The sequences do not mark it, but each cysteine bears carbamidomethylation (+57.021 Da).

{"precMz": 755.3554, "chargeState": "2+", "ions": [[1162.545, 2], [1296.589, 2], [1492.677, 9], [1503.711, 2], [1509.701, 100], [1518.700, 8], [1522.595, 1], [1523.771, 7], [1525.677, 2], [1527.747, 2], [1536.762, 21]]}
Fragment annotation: 1296.589 y11, 1509.701 parent
Ranking:
1. NVLNHMTHCQAGK | 60%
Precursor neutral mass: 1508.696 Da

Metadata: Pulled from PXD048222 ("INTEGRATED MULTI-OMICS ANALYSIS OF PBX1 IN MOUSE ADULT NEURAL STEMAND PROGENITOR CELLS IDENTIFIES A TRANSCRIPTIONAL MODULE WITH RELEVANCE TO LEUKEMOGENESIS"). This one is from Mus musculus. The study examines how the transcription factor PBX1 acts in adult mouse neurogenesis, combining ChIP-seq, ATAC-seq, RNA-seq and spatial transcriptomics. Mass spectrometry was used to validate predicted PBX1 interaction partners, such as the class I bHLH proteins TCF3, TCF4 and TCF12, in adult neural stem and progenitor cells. Protease used: trypsin. Which instrument? timsTOF Pro 2. The peak lists were processed by MaxQuant, which moves fragments of known charge to their 1+ m/z.